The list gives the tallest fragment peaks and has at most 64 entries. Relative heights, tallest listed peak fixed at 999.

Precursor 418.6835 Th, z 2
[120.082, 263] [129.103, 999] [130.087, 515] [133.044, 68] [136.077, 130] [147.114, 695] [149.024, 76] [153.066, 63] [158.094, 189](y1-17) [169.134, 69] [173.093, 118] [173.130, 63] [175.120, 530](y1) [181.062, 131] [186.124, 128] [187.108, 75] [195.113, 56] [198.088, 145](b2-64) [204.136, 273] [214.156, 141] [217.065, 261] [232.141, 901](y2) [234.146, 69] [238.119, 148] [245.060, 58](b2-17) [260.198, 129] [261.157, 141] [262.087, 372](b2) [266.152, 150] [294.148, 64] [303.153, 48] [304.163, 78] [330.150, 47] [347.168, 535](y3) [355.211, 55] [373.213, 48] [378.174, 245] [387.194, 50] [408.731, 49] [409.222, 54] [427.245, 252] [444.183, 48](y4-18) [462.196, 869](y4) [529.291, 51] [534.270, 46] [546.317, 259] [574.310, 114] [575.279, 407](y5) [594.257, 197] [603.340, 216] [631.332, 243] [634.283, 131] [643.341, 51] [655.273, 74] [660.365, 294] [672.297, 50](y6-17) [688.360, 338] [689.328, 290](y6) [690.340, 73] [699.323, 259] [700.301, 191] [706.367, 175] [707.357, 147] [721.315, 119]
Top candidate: M[Oxidation]NIDDGR 0.99
PTMs: oxidation on M1 | Elemental formula: C31H53N11O14S | Calculated mass: 835.3494 Da | Intensity explained: 33% | Bond coverage: 6 of 6 | Precursor neutral mass: 835.352 Da | Order taken from the database: none

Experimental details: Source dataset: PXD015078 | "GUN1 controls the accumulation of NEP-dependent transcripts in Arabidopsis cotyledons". Organism(s): Arabidopsis thaliana. Sample conditions: strain: Col-0; genotype: wild type; material: seedlings (cotyledons); treatment: lincomycin; time: 6 days after sowing; extract: soluble protein fraction. Enzyme: trypsin. The instrument used was Q Exactive.